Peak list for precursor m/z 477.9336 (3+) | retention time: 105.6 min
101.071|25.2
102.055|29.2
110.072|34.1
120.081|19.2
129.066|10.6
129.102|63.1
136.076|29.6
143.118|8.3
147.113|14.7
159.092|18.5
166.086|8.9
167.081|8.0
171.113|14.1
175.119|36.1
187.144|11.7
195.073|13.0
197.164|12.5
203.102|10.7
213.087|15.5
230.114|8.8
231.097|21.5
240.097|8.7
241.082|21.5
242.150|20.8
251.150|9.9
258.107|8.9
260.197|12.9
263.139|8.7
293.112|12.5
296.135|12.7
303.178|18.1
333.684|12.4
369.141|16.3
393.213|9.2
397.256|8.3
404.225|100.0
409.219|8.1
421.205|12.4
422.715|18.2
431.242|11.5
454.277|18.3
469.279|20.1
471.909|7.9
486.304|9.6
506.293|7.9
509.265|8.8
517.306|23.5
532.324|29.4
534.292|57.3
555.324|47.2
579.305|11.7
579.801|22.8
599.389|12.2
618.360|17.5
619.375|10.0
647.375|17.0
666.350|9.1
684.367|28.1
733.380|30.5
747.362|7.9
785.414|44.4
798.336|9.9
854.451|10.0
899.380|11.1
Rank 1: KYELITETGHLK, 0.99
Modifications: none; Elemental formula: C65H106N16O20; Error: +1.4 ppm; Order taken from the database: K1-E3
Fragment annotation:
147.113: y1 +K
260.197: y2 +L
397.256: y3 +H
454.277: y4 +G
555.324: y5 +T
684.367: y6 +E
785.414: y7 +T
393.213: y7(2+)
506.293: y9(2+) +LI
421.205: b3 +KYE
534.292: b4 +L
647.375: b5 +I
129.102: y1-H2O
666.350: y6-H2O
333.684: y6-H2O(2+)
509.265: b9-H2O(2+)
296.135: internal-TGH
409.219: internal-TGHL
102.055: imm. E
110.072: imm. H
136.076: imm. Y

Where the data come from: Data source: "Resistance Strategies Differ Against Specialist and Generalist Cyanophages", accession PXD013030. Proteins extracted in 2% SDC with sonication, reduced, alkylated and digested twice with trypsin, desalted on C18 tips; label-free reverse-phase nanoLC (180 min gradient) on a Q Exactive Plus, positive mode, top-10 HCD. Conditions of this sample: organism: Synechococcus; treatment: cyanophage infection. The proteins were cleaved with trypsin. Ion dissociation was performed by HCD.